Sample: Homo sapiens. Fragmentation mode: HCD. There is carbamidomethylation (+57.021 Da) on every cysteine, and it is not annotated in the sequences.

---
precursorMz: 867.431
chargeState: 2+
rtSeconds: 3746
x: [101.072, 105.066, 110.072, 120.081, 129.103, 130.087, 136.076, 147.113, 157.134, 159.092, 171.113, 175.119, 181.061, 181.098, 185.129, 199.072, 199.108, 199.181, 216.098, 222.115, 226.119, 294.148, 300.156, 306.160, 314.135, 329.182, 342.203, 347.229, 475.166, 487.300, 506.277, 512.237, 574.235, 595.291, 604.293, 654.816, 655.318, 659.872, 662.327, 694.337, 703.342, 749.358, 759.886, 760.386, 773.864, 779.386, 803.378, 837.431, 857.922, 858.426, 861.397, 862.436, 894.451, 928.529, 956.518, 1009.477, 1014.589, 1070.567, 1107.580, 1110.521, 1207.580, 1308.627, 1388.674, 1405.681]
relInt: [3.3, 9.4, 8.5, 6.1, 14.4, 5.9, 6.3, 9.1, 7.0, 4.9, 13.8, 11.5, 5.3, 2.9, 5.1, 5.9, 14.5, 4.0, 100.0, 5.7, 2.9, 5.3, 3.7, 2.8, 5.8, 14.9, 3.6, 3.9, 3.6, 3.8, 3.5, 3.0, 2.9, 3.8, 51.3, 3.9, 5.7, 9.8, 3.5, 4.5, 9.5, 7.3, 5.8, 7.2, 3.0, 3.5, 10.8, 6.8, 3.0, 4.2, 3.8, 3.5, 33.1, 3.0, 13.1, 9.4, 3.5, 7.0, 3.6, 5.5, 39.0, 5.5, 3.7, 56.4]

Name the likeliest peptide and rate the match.
SQIPTPTDGPSFTVMR
Assignment confidence: firm, 99%
Could also be: nothing close

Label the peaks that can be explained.
  216.098 b2
  1405.681 y13
  604.293 y11++
  1207.580 y11
  894.451 y8
  329.182 b3
  199.108 int PT
  171.113 int PT-CO
  175.119 y1
  703.342 y13++
  1009.477 y9
  760.386 y14++ iso1
  837.431 y7
  120.081 imm(F)
  199.072 b2-NH3
  314.135 int PTD
  759.886 y14++
  655.318 y12++ iso1
  1308.627 y12
  1110.521 y10
  694.337 y13-H2O++
  858.426 precursor-H2O++
  654.816 y12++
  595.291 y11-H2O++
  300.156 int TPT
  506.277 y4
  101.072 imm(Q)
  512.237 int PTPTD
  181.098 int PT-H2O
  306.160 y2

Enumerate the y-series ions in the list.
y1, y2, y4, y7, y8, y9, y10, y11, y12, y13 and y14.

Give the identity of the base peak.
At m/z 216.098: b2, corresponding to the first 2 residues (SQ), charge 1+.

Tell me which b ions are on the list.
b2 and b3.